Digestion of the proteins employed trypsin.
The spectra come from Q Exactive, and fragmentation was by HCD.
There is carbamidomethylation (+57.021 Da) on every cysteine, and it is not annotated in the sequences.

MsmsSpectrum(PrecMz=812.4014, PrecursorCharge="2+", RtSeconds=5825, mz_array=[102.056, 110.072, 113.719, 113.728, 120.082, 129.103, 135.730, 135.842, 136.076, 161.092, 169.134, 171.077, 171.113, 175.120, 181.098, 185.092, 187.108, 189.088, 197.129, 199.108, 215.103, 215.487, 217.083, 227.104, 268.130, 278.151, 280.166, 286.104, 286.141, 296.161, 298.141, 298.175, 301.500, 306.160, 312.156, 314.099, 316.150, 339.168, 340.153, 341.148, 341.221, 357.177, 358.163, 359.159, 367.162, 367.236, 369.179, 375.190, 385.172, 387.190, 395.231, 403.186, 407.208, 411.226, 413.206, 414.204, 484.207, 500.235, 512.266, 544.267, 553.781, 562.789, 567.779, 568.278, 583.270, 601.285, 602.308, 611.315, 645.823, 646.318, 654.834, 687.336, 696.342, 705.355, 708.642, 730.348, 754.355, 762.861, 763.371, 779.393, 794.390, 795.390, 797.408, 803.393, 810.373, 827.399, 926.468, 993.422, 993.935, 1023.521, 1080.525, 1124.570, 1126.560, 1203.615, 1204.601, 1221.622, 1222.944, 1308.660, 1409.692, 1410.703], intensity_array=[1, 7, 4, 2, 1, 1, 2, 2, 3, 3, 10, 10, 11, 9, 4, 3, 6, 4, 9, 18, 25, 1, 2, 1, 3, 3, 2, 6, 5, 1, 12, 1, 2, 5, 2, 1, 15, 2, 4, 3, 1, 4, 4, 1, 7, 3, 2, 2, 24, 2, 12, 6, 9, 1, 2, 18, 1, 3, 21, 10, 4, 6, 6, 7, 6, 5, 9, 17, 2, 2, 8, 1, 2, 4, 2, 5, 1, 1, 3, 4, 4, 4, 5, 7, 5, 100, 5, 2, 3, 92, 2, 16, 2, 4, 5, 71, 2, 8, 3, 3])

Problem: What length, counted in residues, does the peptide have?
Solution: It has 14 residues.

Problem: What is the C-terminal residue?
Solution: It is arginine (R).

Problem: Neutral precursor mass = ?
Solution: Computed: 1622.788 Da. Method: (m/z − 1.00728) × 2.

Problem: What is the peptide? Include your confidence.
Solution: VDTSPTPVPWHTMR [99%]

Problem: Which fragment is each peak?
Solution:
- 827.399: y6
- 1023.521: y8
- 1221.622: y10
- 215.103: b2
- 385.172: b4-H2O
- 512.266: y8 2+
- 199.108: internal PT
- 611.315: y10 2+
- 1124.570: y9
- 316.150: b3
- 395.231: internal PTPV
- 298.141: b3-H2O
- 171.113: internal PT-CO
- 169.134: internal PV-CO
- 171.077: internal TS-H2O
- 544.267: y4
- 407.208: y3
- 197.129: internal PV
- 175.120: y1
- 602.308: y10-H2O 2+
- 654.834: y11 2+
- 1308.660: y11
- 110.072: immonium H
- 803.393: prec-H2O 2+
- 403.186: b4
- 583.270: b6-H2O
- 562.789: y9 2+
- 187.108: a2
- 797.408: b8
- 286.141: internal TSP
- 601.285: b6
- 730.348: y5
- 926.468: y7
- 1204.601: y10-NH3
- 810.373: y6-NH3
- 306.160: y2
- 705.355: y12 2+
- 779.393: b8-H2O
- 189.088: internal TS
- 553.781: y9-H2O 2+
- 1203.615: y10-H2O
- 181.098: internal PT-H2O
- 500.235: b5
- 268.130: internal TSP-H2O
- 185.092: internal SP
- 161.092: internal TS-CO
- 1410.703: y12 13C
- 278.151: internal PTP-H2O
- 1409.692: y12
- 217.083: internal DT
- 646.318: y11-NH3 2+
- 280.166: internal TPV-H2O
- 387.190: internal TSPT
- 645.823: y11-H2O 2+
- 375.190: a4
- 296.161: internal PTP
- 762.861: y13 2+
- 298.175: internal TPV
- 754.355: y13-NH3 2+

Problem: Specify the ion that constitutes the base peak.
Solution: Ion: y6. m/z: 827.399. Corresponds to the last 6 residues (PWHTMR), charge 1+.

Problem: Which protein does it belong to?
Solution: NADH dehydrogenase [ubiquinone] 1 beta subcomplex subunit 8, mitochondrial (NDUFB8, Q5ZJW2, Gallus gallus), residues 122 to 135.